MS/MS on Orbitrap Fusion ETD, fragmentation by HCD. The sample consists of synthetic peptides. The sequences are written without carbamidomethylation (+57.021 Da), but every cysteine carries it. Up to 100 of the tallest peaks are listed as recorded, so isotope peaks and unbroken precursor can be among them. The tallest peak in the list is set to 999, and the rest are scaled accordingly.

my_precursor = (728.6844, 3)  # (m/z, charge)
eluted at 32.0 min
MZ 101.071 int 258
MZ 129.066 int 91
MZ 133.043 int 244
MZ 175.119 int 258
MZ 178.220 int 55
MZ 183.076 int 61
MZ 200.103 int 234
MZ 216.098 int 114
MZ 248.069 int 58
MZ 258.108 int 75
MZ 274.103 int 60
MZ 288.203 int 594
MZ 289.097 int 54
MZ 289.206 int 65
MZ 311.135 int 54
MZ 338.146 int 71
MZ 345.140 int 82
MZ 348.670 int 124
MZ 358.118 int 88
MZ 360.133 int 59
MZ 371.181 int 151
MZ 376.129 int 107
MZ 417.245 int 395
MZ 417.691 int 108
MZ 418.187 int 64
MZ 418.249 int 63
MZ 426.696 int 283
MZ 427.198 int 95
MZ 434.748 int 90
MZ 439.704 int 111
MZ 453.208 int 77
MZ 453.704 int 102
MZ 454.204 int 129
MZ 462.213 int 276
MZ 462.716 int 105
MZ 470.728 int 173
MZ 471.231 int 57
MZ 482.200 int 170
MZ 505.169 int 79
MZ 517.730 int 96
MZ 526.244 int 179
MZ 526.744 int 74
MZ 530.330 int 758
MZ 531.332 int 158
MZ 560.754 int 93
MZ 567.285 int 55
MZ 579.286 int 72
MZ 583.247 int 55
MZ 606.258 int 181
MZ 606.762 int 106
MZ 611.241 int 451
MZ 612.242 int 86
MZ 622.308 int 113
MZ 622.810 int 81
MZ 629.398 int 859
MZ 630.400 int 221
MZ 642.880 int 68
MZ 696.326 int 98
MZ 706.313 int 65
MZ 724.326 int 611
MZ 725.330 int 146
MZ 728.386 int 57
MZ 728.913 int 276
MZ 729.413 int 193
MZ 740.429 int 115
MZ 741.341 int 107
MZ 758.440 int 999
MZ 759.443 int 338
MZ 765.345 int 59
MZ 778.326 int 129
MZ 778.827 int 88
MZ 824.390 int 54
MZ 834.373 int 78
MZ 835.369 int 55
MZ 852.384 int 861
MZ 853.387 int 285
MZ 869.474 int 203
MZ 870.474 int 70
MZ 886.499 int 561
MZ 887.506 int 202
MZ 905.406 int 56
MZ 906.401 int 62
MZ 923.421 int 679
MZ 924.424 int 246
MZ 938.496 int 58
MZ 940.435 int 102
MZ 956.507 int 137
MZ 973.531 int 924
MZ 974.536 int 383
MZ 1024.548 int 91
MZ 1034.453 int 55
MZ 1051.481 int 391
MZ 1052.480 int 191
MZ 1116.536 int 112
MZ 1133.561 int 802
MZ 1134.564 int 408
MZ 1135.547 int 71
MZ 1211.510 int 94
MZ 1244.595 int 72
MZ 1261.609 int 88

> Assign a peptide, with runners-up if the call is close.
SGEAHELQAQCSQEVLELR
ID confidence: 99%

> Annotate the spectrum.
101.071 [Q immonium], 133.043 [C(cam) immonium], 175.119 [y1], 200.103 [QA internal], 216.098 [SQ internal], 248.069 [CS internal], 258.108 [QE internal], 274.103 [b3], 288.203 [y2], 289.097 [QC internal], 289.206 [y2 isotope], 338.146 [EAH internal], 345.140 [b4], 358.118 [QCS-H2O internal], 360.133 [AQC internal], 376.129 [QCS internal], 417.245 [y3], 417.691 [b8-H2O 2+], 418.187 [b8-NH3 2+], 418.249 [y3 isotope], 426.696 [b8 2+], 427.198 [b8 2+ isotope], 434.748 [y7-H2O 2+], 453.208 [b9-H2O 2+], 453.704 [b9-NH3 2+], 454.204 [a5], 462.213 [b9 2+], 462.716 [b9 2+ isotope], 482.200 [b5], 505.169 [CSQE internal], 517.730 [b10-NH3 2+], 526.244 [b10 2+], 526.744 [b10 2+ isotope], 530.330 [y4], 531.332 [y4 isotope], 567.285 [y9 2+], 583.247 [a6], 606.258 [b11 2+], 606.762 [b11 2+ isotope], 611.241 [b6], 612.242 [b6 isotope], 622.308 [y10-H2O 2+], 622.810 [y10-H2O 2+ isotope], 629.398 [y5], 630.400 [y5 isotope], 696.326 [a7], 706.313 [b7-H2O], 724.326 [b7], 725.330 [b7 isotope], 740.429 [y6-H2O], 758.440 [y6], 759.443 [y6 isotope], 778.326 [b14 2+], 778.827 [b14 2+ isotope], 824.390 [a8], 834.373 [b8-H2O], 835.369 [b8-H2O isotope], 852.384 [b8], 853.387 [b8 isotope], 869.474 [y7-NH3], 870.474 [y7-NH3 isotope], 886.499 [y7], 887.506 [y7 isotope], 905.406 [b9-H2O], 906.401 [b9-NH3], 923.421 [b9], 924.424 [b9 isotope], 956.507 [y8-NH3], 973.531 [y8], 974.536 [y8 isotope], 1034.453 [b10-NH3], 1051.481 [b10], 1052.480 [b10 isotope], 1116.536 [y9-NH3], 1133.561 [y9], 1134.564 [y9 isotope], 1211.510 [b11], 1244.595 [y10-NH3], 1261.609 [y10]

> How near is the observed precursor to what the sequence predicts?
The error is +1.7 ppm, given a calculated m/z of 728.6832.

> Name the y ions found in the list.
y1, y2, y3, y4, y5, y6, y7, y8, y9 and y10.

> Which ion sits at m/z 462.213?
The peak at m/z 462.213 comes from b9 2+, that is, the first 9 residues (SGEAHELQA), charge 2+.

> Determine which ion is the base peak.
m/z: 758.440 | Ion: y6 | Description: the last 6 residues (EVLELR), charge 1+